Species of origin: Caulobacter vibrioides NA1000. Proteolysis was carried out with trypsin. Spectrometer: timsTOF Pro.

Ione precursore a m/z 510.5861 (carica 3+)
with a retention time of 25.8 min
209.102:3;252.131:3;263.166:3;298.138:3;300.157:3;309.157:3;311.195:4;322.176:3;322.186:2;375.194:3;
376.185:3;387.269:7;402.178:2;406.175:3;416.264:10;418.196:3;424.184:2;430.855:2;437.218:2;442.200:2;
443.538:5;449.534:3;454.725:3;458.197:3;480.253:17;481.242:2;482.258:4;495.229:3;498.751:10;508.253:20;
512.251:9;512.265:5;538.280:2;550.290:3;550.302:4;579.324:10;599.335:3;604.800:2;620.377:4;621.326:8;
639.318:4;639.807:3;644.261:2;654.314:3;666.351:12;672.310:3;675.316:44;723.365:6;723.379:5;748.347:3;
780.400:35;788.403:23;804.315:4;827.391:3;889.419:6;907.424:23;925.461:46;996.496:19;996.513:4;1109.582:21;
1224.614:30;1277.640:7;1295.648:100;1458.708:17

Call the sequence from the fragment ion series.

Converting the precursor at m/z 510.5861 (3+) to neutral mass gives 1528.736 Da.

y ions in order from the C-terminus, measured from water plus a proton (19.018):
y? 375.194: +356.176 = a gap, not read here
y? 512.251: +137.057 = H
y? 675.316: +163.065 = Y
y? 788.403: +113.087 = L/I
y? 925.461: +137.058 = H
y? 996.496: +71.035 = A
y? 1109.582: +113.086 = L/I
y? 1224.614: +115.032 = D
y? 1295.648: +71.034 = A
y? 1458.708: +163.060 = Y
Subtracting the last y ion from MH+: 71.04 = A

Putting the steps together: AYADLAHLYH<356.176>. This is not a full sequence. L stands for leucine or isoleucine, which have the same mass.

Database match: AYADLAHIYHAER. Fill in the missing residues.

The gap of 356.176 is AER, calculated 356.181.
Peptide mass: 1528.742 Da (calculated).

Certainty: confident, 99%
Fragment ions:
- 1295.648: y11
- 925.461: y7
- 675.316: y5
- 1224.614: y10
- 788.403: y6
- 1109.582: y9
- 996.496: y8
- 1458.708: y12
- 498.751: y8^2
- 512.251: y4
- 1277.640: y11-18
- 639.318: y11-18^2
- 209.102: int AH
- 454.725: y7-17^2
- 375.194: y3
- 300.157: int ADL
- 639.807: y11-17^2
- 495.229: y4-17
- 322.186: int LAH
- 604.800: b11-18^2